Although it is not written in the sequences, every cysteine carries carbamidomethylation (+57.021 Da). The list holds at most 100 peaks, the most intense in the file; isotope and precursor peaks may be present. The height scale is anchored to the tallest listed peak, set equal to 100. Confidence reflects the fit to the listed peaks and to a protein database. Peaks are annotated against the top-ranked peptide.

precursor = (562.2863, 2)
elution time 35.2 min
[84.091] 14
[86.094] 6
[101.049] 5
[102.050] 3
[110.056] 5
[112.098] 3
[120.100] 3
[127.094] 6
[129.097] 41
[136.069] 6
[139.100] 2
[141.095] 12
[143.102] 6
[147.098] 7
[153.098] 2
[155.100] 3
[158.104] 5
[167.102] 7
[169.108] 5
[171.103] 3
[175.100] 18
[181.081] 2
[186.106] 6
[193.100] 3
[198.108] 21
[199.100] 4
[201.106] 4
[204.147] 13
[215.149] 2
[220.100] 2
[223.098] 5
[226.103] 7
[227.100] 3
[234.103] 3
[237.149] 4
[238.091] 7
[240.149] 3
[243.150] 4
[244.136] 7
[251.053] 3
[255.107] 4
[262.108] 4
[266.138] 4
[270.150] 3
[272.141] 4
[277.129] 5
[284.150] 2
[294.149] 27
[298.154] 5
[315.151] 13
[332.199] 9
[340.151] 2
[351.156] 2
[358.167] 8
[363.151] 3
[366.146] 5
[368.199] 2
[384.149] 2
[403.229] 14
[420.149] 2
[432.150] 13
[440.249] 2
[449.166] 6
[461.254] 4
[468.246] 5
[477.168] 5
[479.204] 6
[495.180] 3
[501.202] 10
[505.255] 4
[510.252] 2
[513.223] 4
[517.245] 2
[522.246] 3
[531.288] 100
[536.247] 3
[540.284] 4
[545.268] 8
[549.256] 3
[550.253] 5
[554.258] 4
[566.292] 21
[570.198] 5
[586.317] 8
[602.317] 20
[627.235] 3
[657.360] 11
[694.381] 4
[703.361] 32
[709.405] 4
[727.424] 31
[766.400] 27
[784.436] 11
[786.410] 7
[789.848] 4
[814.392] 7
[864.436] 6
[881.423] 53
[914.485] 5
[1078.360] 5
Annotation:
  566.292 y4
  766.400 y6 +SI
  881.423 y7 +D
  243.150 b2 +NK
  358.167 b3 +D
  786.410 b7
  549.256 y4-17
  540.284 b5-18
  215.149 a2
  86.094 imm(L/I)
ID: NKDSIDLYR - 75%
Measured neutral mass: 1122.558 Da

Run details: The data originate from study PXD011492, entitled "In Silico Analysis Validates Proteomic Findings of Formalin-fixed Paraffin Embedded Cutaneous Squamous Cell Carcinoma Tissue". Organism: Homo sapiens. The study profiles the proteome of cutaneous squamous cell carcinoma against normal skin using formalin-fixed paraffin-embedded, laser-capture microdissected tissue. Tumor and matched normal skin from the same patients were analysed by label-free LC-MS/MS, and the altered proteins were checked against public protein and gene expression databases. Sample conditions: material: skin tissue, formalin-fixed paraffin-embedded, laser-capture microdissected; clinical group: cutaneous squamous cell carcinoma tumor. The proteins had been digested by trypsin. Analysis was carried out on LTQ Orbitrap.